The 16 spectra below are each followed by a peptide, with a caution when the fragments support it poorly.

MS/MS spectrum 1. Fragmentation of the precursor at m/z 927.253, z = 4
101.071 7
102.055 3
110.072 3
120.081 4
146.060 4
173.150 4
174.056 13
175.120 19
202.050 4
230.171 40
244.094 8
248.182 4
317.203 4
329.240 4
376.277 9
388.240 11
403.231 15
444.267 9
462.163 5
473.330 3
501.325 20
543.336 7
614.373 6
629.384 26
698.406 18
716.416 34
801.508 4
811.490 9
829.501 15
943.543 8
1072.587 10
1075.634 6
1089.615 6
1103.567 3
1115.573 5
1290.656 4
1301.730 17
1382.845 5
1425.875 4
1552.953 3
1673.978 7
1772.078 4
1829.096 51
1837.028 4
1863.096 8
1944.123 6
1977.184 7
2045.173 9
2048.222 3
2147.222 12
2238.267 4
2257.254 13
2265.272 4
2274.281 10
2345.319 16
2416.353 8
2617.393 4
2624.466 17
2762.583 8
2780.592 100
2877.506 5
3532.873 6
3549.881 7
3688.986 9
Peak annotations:
y1 +R: 175.120
y3 +VE: 403.231
y7: 1075.634
y9 +PE: 1301.730
y11 +K(+229.16)L: 1772.078
y12 +G: 1829.096
y13 +D: 1944.123
y14 +T: 2045.173
y16 +QT: 2274.281
y17 +A: 2345.319
y18 +A: 2416.353
y21 +NEW(+31.99): 2877.506
b1 +(+229.16)-S: 317.203
b2 +A: 388.240
b3 +L: 501.325
b4 +Q: 629.384
b5 +S: 716.416
b6 +I: 829.501
b7 +N: 943.543
b8 +E: 1072.587
b9 +W(+31.99): 1290.656
y16-NH3: 2257.254
y19-NH3: 2617.393
b5-H2O: 698.406
b6-H2O: 811.490
a3: 473.330
a6: 801.508
NE internal: 244.094
NEW(+31.99) internal: 462.163
immonium Q: 101.071
immonium E: 102.055
intact tag: 230.171
Top candidate: (+229.16)-SALQSINEW(+31.99)AAQTTDGK(+229.16)LPEVTK(+229.16)DVER (90%)
Bonds covered: 19 of 26

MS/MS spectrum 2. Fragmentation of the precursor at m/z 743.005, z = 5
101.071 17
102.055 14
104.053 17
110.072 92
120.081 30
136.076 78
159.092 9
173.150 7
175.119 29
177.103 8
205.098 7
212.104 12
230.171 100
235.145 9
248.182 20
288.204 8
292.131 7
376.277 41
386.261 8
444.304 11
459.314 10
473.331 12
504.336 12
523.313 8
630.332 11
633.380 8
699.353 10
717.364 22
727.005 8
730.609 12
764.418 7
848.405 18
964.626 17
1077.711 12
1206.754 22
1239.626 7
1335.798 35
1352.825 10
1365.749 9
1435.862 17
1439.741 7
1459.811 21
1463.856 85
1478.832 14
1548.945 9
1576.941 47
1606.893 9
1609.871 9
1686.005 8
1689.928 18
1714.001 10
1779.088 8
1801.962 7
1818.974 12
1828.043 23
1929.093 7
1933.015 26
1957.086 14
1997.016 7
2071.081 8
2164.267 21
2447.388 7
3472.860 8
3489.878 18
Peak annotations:
y1 +K(+229.16): 376.277
y2 +Q: 504.336
y3 +E: 633.380
y4 +M: 764.418
y7 +K(+229.16)DE: 1365.749
y8 +L: 1478.832
y9 +Q: 1606.893
y12 +NEM(+15.99): 1997.016
b2 +(+229.16)-TI: 444.304
b4 +YK(+229.16): 964.626
b5 +L: 1077.711
b6 +E: 1206.754
b7 +E: 1335.798
b8 +Q: 1463.856
b9 +L: 1576.941
b10 +H: 1714.001
b11 +N: 1828.043
b12 +E: 1957.086
y10-CH4SO: 1689.928
y11-CH4SO: 1818.974
y12-CH4SO: 1933.015
a8: 1435.862
a9: 1548.945
a10: 1686.005
a12: 1929.093
immonium Q: 101.071
immonium E: 102.055
immonium M: 104.053
immonium H: 110.072
immonium Y: 136.076
intact tag: 230.171
Top candidate: (+229.16)-TIYK(+229.16)LEEQLHNEM(+15.99)QLK(+229.16)DEMEQK(+229.16) via the M+1 peak (99%)
Bonds covered: 17 of 21

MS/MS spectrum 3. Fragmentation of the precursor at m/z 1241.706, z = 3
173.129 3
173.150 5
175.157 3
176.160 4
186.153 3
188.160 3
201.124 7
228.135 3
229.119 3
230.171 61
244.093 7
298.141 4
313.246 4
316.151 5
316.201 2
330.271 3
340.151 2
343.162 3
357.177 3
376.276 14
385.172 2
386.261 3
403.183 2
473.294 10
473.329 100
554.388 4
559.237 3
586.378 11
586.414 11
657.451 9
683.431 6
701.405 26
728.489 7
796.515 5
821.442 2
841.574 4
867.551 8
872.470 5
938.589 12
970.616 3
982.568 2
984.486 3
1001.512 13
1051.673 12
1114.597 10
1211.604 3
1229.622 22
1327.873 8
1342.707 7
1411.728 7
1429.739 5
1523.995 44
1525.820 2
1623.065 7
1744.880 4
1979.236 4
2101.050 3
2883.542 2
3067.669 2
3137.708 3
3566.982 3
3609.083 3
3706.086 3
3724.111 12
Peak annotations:
y1 +K(+229.16): 376.276
y2 +P: 473.329
y3 +L: 586.414
y4 +A: 657.451
y5 +A: 728.489
y6 +L: 841.574
y7 +E: 970.616
y8 +K(+229.16): 1327.873
y10 +PV: 1523.995
y11 +V: 1623.065
y14 +LNE: 1979.236
b2 +DK(+229.16): 473.294
b3 +L: 586.378
b4 +D: 701.405
b6 +GN: 872.470
b7 +E: 1001.512
b8 +L: 1114.597
b9 +D: 1229.622
b10 +L: 1342.707
b11 +S: 1429.739
b14 +LSD: 1744.880
b17 +LNE: 2101.050
b25: 3137.708
y12-H2O^2: 867.551
b7-NH3: 984.486
b9-H2O: 1211.604
b11-H2O: 1411.728
LS-CO internal: 173.129
LS internal: 201.124
LN internal: 228.135
LD internal: 229.119
NE internal: 244.093
DLS-H2O internal: 298.141
DLS internal: 316.151
DLN internal: 343.162
NEL internal: 357.177
SLSD internal: 403.183
PVK(+229.16) internal: 554.388
PVK(+229.16)E internal: 683.431
PVK(+229.16)EL internal: 796.515
intact tag: 230.171
Top candidate: DK(+229.16)LDGNELDLSLSDLNEVPVK(+229.16)ELAALPK(+229.16) (99%)
Bonds covered: 20 of 27

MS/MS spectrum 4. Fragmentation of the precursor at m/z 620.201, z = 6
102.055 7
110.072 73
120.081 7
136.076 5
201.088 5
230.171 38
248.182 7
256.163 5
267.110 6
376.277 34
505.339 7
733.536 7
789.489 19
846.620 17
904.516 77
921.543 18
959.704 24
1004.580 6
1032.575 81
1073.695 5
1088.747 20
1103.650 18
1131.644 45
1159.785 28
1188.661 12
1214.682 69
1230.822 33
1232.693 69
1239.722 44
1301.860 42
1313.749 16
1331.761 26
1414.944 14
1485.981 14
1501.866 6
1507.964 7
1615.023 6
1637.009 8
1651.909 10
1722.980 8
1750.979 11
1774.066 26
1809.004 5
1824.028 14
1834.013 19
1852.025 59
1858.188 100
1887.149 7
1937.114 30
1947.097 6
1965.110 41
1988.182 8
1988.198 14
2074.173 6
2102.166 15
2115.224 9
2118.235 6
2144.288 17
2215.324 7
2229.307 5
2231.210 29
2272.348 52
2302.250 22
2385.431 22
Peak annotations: no ion series assigned
Top candidate: unidentified

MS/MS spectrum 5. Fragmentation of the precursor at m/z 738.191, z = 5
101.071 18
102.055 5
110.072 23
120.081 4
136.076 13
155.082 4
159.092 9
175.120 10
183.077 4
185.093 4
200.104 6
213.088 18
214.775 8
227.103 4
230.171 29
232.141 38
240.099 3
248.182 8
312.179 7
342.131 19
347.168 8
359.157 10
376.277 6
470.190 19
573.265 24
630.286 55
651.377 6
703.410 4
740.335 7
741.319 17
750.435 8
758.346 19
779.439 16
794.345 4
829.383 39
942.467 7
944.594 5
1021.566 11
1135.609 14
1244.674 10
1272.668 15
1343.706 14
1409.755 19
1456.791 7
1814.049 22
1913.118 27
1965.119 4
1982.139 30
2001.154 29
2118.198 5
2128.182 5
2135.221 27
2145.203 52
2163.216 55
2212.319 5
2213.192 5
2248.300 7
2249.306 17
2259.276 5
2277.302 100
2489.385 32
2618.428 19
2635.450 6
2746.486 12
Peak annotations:
y1 +R: 175.120
y2 +G: 232.141
y3 +N(+0.98): 347.168
y5 +PE: 573.265
y6 +G: 630.286
y7 +Q: 758.346
y8 +A: 829.383
y9 +I: 942.467
b4: 651.377
b5 +Q: 779.439
b7 +LE: 1021.566
b8 +N: 1135.609
b9 +H: 1272.668
b10 +A: 1343.706
b11 +L: 1456.791
b12 +K(+229.16): 1814.049
b13 +V: 1913.118
b15 +SY: 2163.216
y7-H2O: 740.335
y7-NH3: 741.319
b14-H2O: 1982.139
b15-H2O: 2145.203
b16-NH3: 2259.276
a9: 1244.674
a15: 2135.221
GP internal: 155.082
PD-CO internal: 185.093
AQ internal: 200.104
PD internal: 213.088
PE internal: 227.103
PDE internal: 342.131
PDEQ internal: 470.190
immonium Q: 101.071
immonium E: 102.055
immonium H: 110.072
immonium Y: 136.076
intact tag: 230.171
Top candidate: (+229.16)-LNGHQLENHALK(+229.16)VSYIPDEQIAQGPEN(+0.98)GR (99%)
Bonds covered: 18 of 28

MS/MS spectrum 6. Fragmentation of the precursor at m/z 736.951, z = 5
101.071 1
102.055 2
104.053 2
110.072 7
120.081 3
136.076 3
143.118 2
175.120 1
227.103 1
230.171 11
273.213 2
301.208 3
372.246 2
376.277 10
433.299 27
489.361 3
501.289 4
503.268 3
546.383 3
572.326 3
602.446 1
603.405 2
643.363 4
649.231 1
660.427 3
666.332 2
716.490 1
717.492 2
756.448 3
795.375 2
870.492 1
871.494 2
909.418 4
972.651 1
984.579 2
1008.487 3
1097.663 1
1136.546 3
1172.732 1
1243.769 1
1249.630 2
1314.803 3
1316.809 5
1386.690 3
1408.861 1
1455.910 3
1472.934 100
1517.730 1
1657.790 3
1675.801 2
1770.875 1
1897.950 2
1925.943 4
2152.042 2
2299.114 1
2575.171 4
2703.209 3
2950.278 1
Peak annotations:
y1 +K(+229.16): 376.277
y2 +G: 433.299
y3 +L: 546.383
y4 +G: 603.405
y5 +G: 660.427
b3 +(+229.16)-GTD: 503.268
b4 +Y: 666.332
b5 +E: 795.375
b6 +N: 909.418
b7 +V: 1008.487
b8 +Q: 1136.546
b9 +I: 1249.630
b10 +H: 1386.690
b11 +M: 1517.730
b13 +GT: 1675.801
b15 +IH: 1925.943
b17 +PE: 2152.042
b18 +F: 2299.114
b21 +C(+57.02)DE: 2703.209
b13-H2O: 1657.790
b14-H2O: 1770.875
a15: 1897.950
PEFC(+57.02)D internal: 649.231
immonium Q: 101.071
immonium E: 102.055
immonium M: 104.053
immonium H: 110.072
immonium F: 120.081
immonium Y: 136.076
intact tag: 230.171
Top candidate: (+229.16)-GTDYENVQIHMGTIHPEFC(+57.02)DEMDAGGLGK(+229.16) via the M+1 peak (99%)
Bonds covered: 19 of 28

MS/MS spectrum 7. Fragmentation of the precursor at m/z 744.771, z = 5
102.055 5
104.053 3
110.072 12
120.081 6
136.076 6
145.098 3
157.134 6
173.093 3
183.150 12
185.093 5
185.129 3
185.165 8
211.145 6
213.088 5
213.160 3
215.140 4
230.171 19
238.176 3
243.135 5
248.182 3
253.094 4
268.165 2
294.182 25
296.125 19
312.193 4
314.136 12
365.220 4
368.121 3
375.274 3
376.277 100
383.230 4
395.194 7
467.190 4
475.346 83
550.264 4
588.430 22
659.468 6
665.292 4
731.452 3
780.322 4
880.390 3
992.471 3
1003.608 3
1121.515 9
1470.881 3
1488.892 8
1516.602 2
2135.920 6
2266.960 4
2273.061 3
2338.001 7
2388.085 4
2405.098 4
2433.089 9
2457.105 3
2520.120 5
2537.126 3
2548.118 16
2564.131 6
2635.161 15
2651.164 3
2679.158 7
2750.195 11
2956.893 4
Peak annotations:
y1 +K(+229.16): 376.277
y2 +V: 475.346
y2^2: 238.176
y3 +L: 588.430
y4 +A: 659.468
b2 +DP: 213.088
b3 +T: 314.136
b5 +VH: 550.264
b6 +D: 665.292
b7 +D: 780.322
b9 +VL: 992.471
b10 +E: 1121.515
b20: 2388.085
b21 +C(+57.02): 2548.118
b22 +M: 2679.158
b23 +A: 2750.195
b3-H2O: 296.125
b4-H2O: 395.194
a2: 185.093
a21: 2520.120
a22: 2651.164
TA-CO internal: 145.098
AL-CO internal: 157.134
TA internal: 173.093
PL-CO internal: 183.150
AL internal: 185.129
VL-CO internal: 185.165
PL internal: 211.145
VL internal: 213.160
LT internal: 215.140
LE internal: 243.135
HD internal: 253.094
PLT-H2O internal: 294.182
PLT internal: 312.193
HDD internal: 368.121
APLT internal: 383.230
VHDD internal: 467.190
immonium E: 102.055
immonium M: 104.053
immonium H: 110.072
intact tag: 230.171
Top candidate: DPTVHDDVLELEMDELNRHEC(+57.02)MAPLTALVK(+229.16) (99%)
Bonds covered: 15 of 29

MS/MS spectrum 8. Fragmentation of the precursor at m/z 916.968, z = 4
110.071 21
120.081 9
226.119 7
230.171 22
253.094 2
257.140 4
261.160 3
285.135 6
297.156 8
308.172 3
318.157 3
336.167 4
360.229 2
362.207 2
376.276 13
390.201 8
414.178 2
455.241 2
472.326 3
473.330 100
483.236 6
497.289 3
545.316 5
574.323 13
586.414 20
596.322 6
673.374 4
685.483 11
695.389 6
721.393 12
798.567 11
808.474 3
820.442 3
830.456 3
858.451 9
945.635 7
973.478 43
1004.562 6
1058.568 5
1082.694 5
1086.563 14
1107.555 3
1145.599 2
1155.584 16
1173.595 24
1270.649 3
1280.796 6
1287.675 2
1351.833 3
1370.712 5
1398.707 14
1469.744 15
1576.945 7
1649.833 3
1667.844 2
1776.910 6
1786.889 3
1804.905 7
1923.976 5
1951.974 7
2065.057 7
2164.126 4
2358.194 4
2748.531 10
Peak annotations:
y19: 2358.194
b3 +(+229.16)-VTN(+0.98): 545.316
b5 +GA: 673.374
b6 +F: 820.442
b9 +TGE: 1107.555
y21-H2O^2: 1270.649
immonium H: 110.071
immonium F: 120.081
intact tag: 230.171
Top candidate: (+229.16)-VTN(+0.98)GAFTGEISPGM(+15.99)IK(+229.16)DC(+57.02)GATWVVLGHSER (35%); else (+229.16)-VTN(+0.98)GAFTGEISPGMIK(+229.16)DC(+57.02)GATW(+15.99)VVLGHSER (10%); else (+229.16)-VTN(+0.98)GAFTGEISPGMIK(+229.16)DC(+57.02)GATWVVLGH(+15.99)SER (10%); else another sequence or form (45%)

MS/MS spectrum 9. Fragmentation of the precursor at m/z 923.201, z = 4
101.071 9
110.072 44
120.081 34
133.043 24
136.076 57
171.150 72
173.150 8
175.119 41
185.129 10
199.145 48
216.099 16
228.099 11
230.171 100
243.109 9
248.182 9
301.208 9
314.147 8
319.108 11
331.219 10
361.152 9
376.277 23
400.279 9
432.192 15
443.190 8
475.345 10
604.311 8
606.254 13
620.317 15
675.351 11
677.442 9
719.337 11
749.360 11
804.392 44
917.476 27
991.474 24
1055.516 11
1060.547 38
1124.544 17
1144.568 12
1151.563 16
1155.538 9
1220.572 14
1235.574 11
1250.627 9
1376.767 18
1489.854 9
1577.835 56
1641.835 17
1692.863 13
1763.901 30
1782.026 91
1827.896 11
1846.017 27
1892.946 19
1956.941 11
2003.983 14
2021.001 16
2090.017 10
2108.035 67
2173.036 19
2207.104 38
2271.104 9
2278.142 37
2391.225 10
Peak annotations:
y1 +R: 175.119
y9: 1124.544
y11 +K(+229.16)C(+57.02): 1641.835
y13 +AD: 1827.896
y14 +E: 1956.941
y17 +VSQ: 2271.104
b2 +VV: 199.145
b7: 604.311
b8 +A: 675.351
b9 +E: 804.392
b10 +I: 917.476
b13 +SC(+57.02)A: 1235.574
y5-CH4SO: 620.317
y6-CH4SO: 749.360
y9-CH4SO: 1060.547
y10-CH4SO: 1220.572
y11-CH4SO: 1577.835
y12-CH4SO: 1692.863
y13-CH4SO: 1763.901
y14-CH4SO: 1892.946
y15-CH4SO: 2021.001
y16-CH4SO: 2108.035
y17-CH4SO: 2207.104
y18-CH4SO: 2278.142
y19-CH4SO: 2391.225
a2: 171.150
GGGA internal: 243.109
SC(+57.02)A internal: 319.108
ISC(+57.02) internal: 361.152
ISC(+57.02)A internal: 432.192
immonium Q: 101.071
immonium C(cam): 133.043
immonium Y: 136.076
intact tag: 230.171
Top candidate: VVYGGGAAEISC(+57.02)ALAVSQEADK(+229.16)C(+57.02)PTLEQYAM(+15.99)R (90%)
Bonds covered: 12 of 31

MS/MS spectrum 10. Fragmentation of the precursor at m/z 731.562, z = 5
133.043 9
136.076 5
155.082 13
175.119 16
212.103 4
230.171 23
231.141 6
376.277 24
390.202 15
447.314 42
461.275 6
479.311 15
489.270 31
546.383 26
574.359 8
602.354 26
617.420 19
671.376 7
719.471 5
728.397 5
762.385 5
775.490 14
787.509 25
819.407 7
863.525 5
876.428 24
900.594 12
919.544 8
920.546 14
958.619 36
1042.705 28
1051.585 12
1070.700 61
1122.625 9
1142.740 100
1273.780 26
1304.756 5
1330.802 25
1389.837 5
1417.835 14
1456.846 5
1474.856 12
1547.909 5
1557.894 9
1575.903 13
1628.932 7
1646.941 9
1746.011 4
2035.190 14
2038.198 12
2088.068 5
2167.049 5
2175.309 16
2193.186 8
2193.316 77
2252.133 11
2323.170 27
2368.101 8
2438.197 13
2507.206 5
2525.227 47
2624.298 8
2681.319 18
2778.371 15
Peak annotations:
y1 +R: 175.119
y12: 2088.068
b1 +(+229.16)-C(+57.02): 390.202
b2 +V: 489.270
b3 +I: 602.354
b4 +C(+57.02): 762.385
b5 +G: 819.407
b6 +G: 876.428
y16-NH3: 2507.206
a2: 461.275
a3: 574.359
immonium C(cam): 133.043
immonium Y: 136.076
intact tag: 230.171
Top candidate: (+229.16)-C(+57.02)VIC(+57.02)GGPGVSDAYYC(+57.02)K(+229.16)EC(+57.02)TIQEK(+229.16)DR via the M+1 peak (90%)
Bonds covered: 8 of 24

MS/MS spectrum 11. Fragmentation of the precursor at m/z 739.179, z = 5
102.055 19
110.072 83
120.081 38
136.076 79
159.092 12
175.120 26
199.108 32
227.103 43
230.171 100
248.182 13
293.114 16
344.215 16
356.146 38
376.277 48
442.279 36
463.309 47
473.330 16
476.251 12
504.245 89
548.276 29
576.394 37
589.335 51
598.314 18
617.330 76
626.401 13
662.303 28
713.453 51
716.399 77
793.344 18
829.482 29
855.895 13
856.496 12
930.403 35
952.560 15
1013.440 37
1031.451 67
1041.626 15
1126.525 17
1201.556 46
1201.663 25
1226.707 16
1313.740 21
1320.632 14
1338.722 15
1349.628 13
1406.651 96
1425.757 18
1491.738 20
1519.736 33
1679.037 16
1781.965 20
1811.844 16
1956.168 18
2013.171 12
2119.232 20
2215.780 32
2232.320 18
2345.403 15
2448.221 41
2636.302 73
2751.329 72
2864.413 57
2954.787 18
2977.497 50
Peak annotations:
y1 +K(+229.16): 376.277
y2 +S: 463.309
y3 +L: 576.394
y4 +H: 713.453
y7 +TNI: 1041.626
y9 +GQ: 1226.707
y10 +S: 1313.740
y14: 1781.965
b4: 662.303
b5 +M: 793.344
b6 +H: 930.403
b7 +T: 1031.451
b9 +IG: 1201.556
b7-H2O: 1013.440
b8-H2O: 1126.525
PEE internal: 356.146
immonium E: 102.055
immonium H: 110.072
immonium F: 120.081
immonium Y: 136.076
intact tag: 230.171
Top candidate: (+229.16)-MGEDMHTIGFGIYEVPEELSGQTNIHLSK(+229.16) via the M+1 peak (99%)
Bonds covered: 13 of 28

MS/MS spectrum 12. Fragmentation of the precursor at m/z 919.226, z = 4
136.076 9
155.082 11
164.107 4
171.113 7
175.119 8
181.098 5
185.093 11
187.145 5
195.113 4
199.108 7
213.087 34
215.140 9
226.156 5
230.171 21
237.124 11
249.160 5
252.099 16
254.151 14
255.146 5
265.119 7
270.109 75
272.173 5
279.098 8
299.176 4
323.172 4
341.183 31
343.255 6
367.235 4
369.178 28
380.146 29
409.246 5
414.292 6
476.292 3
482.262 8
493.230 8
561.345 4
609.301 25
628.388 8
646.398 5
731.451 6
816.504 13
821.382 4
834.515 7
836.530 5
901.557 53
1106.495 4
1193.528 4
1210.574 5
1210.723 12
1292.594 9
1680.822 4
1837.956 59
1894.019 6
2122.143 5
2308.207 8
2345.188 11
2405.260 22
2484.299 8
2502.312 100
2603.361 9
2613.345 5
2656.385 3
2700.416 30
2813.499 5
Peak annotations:
y1 +R: 175.119
y2 +P: 272.173
y5 +SYS: 609.301
y7 +PD: 821.382
y10 +GPM: 1106.495
y11 +S: 1193.528
y12 +V: 1292.594
y15 +K(+229.16)K(+229.16)D: 2122.143
y17 +GE: 2308.207
y18 +P: 2405.260
y19 +P: 2502.312
y20 +T: 2603.361
y21 +P: 2700.416
y22 +L: 2813.499
b2 +DP: 213.087
b3 +G: 270.109
b4 +V: 369.178
b5 +I: 482.262
y2-NH3: 255.146
y19-H2O: 2484.299
b3-H2O: 252.099
a2: 185.093
a4: 341.183
PG internal: 155.082
PT-CO internal: 171.113
PT-H2O internal: 181.098
IT-CO internal: 187.145
PP internal: 195.113
PT internal: 199.108
IT internal: 215.140
TY-CO internal: 237.124
PGV internal: 254.151
TY internal: 265.119
YD internal: 279.098
PGVI internal: 367.235
TYD internal: 380.146
LPTP internal: 409.246
ITYD internal: 493.230
immonium Y: 136.076
intact tag: 230.171
Top candidate: DPGVITYDLPTPPGEK(+229.16)K(+229.16)DVSGPMPDSYSPR (99%)
Bonds covered: 18 of 29

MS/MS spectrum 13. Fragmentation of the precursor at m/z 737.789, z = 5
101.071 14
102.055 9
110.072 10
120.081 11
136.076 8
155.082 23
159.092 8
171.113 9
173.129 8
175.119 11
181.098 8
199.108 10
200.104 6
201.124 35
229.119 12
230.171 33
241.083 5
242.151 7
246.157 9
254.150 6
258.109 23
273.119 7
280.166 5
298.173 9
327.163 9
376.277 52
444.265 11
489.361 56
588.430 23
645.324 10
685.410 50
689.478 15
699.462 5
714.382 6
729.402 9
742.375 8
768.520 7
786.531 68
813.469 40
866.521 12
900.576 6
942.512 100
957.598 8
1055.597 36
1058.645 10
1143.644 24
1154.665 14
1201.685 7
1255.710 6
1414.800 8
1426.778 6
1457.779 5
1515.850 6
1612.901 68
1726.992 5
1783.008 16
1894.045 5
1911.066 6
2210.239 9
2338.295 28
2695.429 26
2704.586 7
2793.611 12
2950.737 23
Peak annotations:
y1 +R: 175.119
y2 +A: 246.157
y6: 729.402
y8 +K(+229.16)D: 1201.685
y10 +NV: 1414.800
y11 +T: 1515.850
y12 +P: 1612.901
y14 +GL: 1783.008
y15 +Q: 1911.066
b2 +DI: 229.119
y15-NH3: 1894.045
a2: 201.124
immonium Q: 101.071
intact tag: 230.171
Top candidate: DIAQQLQATC(+57.02)TSLGSSIQGLPTNVK(+229.16)DQVQQAR (90%)
Bonds covered: 10 of 31

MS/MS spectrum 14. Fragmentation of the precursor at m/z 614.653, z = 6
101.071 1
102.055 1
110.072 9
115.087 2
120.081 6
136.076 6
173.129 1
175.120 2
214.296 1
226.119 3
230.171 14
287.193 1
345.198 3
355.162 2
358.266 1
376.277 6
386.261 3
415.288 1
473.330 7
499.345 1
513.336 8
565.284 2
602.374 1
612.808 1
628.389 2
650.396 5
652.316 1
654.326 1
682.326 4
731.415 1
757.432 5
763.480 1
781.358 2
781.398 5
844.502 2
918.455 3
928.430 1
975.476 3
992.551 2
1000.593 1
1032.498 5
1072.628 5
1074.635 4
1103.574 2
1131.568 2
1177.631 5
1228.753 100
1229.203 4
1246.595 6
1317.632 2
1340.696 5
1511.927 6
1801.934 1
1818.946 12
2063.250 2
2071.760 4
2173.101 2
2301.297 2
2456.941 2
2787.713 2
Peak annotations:
y1 +K(+229.16): 376.277
y2 +H: 513.336
y3 +H: 650.396
y4 +I: 763.480
y6 +ND: 992.551
y8 +GQ: 1177.631
y9 +Y: 1340.696
b1 +(+229.16)-N(+0.98): 345.198
b4 +SSY: 682.326
b5 +V: 781.398
b6 +H: 918.455
b7 +G: 975.476
b8 +G: 1032.498
b9 +V: 1131.568
b10 +D: 1246.595
b11 +A: 1317.632
b14 +SGK(+229.16): 1818.946
b17 +PQE: 2173.101
y1-H2O: 358.266
y7-NH3: 1103.574
PQE internal: 355.162
immonium Q: 101.071
immonium E: 102.055
immonium H: 110.072
immonium Y: 136.076
intact tag: 230.171
Top candidate: (+229.16)-N(+0.98)SSYVHGGVDASGK(+229.16)PQEAVYGQNDIHHK(+229.16) (99%)
Bonds covered: 18 of 27

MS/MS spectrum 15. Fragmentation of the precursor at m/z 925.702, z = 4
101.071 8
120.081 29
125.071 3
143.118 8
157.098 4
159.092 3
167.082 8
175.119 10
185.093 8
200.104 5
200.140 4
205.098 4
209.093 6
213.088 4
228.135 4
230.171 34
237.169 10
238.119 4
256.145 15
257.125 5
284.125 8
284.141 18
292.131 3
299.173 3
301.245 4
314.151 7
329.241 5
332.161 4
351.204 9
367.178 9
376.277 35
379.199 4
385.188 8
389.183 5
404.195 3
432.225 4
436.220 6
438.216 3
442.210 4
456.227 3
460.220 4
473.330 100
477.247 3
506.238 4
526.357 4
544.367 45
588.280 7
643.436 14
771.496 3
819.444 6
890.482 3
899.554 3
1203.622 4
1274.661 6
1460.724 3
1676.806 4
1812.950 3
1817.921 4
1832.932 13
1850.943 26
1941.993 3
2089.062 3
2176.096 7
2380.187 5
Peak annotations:
y1 +K(+229.16): 376.277
y2 +P: 473.330
y2^2: 237.169
y3 +A: 544.367
y4 +V: 643.436
y5 +Q: 771.496
y7 +GA: 899.554
b3 +DAP: 284.125
b12: 1460.724
y3-H2O: 526.357
PS-CO internal: 157.098
PS-H2O internal: 167.082
PS internal: 185.093
AQ internal: 200.104
QV-CO internal: 200.140
FG internal: 205.098
PD internal: 213.088
QV internal: 228.135
PW-CO internal: 256.145
GAQ internal: 257.125
PW internal: 284.141
SFG internal: 292.131
AQV internal: 299.173
FPS-H2O internal: 314.151
FPS internal: 332.161
PWT-H2O internal: 367.178
PWT internal: 385.188
PSFG internal: 389.183
FGAQ internal: 404.195
APWT internal: 456.227
PSFGA internal: 460.220
PSFGAQ internal: 588.280
immonium Q: 101.071
immonium F: 120.081
immonium W: 159.092
intact tag: 230.171
Top candidate: DAPWTASSSEK(+229.16)APDMSSSEEFPSFGAQVAPK(+229.16) (90%)
Bonds covered: 8 of 30

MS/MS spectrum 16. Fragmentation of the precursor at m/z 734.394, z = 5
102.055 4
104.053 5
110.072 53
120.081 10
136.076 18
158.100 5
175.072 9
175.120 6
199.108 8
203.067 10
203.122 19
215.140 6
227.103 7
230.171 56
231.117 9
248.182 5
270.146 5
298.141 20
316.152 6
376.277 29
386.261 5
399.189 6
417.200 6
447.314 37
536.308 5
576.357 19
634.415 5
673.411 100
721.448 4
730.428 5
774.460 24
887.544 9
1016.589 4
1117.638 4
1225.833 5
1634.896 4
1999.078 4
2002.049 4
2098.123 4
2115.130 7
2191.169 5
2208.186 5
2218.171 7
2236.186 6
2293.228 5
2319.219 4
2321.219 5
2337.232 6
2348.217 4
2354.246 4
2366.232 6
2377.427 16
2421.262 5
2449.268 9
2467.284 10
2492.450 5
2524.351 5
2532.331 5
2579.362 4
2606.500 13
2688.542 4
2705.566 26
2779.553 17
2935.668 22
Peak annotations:
y1 +K(+229.16): 376.277
y2 +A: 447.314
y3 +E: 576.357
y4 +P: 673.411
y5 +T: 774.460
y6 +I: 887.544
y7 +E: 1016.589
y8 +T: 1117.638
b2 +DS: 203.067
b3 +I: 316.152
b4 +T: 417.200
b3-H2O: 298.141
b4-H2O: 399.189
a2: 175.072
TP internal: 199.108
IT internal: 215.140
PE internal: 227.103
YLK(+229.16) internal: 634.415
SYLK(+229.16) internal: 721.448
immonium E: 102.055
immonium H: 110.072
immonium F: 120.081
immonium Y: 136.076
intact tag: 230.171
Top candidate: DSITSYLK(+229.16)GEAGK(+229.16)FEANGSHTEITPEAK(+229.16) (90%)
Bonds covered: 11 of 27

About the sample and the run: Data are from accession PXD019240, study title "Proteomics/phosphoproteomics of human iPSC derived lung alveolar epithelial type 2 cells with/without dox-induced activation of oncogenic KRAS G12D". In terms of species, the sample is from Homo sapiens. Proteins were proteolysed with trypsin. Acquisition instrument: Q Exactive HF-X. The peak lists were processed by MaxQuant, which moves fragments of known charge to their 1+ m/z.